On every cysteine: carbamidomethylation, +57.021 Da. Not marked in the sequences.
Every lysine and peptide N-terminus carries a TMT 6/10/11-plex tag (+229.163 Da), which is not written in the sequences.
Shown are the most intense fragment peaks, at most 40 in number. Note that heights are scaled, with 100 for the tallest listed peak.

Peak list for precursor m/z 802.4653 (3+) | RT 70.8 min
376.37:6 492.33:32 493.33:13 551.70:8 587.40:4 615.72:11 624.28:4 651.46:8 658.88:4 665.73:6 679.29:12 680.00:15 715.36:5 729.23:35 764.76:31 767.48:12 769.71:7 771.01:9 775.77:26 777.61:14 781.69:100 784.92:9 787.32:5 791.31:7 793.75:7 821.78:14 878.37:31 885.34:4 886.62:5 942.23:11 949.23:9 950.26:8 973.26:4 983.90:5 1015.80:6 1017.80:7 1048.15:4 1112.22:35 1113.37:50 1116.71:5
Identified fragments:
ion	m/z
y1	376.37
b6^2	551.70
b1	587.40
b7^2	615.72
y3	651.46
b8^2	679.29
b9^2	729.23
b10^2	764.76
b11^2	821.78
y5 or b12^2	878.37
b13^2	942.23
y6	949.23
b14^2	1015.80
Match: KDSAIQQQVANLQM(ox)K - 0.99
PTMs: oxidation on M14
Backbone bonds with an ion: 10 of 14
Protein match: Cytoplasmic dynein 1 heavy chain 1 (DYNC1H1, Q14204)
Residues: 1228-1242
Observed mass: 2404.374 Da
Order not fixed by the main ion series: D2-Q6

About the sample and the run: Organism: Homo sapiens. Sample details: run type: fraction series; material: hiPSC-derived pancreatic endocrine cells and adult pancreatic islets (mixed in TMT pool); extract: basic pH reversed-phase peptide fraction. Digestion: trypsin. Fragment spectra were generated by CID and measured on Orbitrap Fusion. The fragment scans are low resolution (about ±0.5 m/z).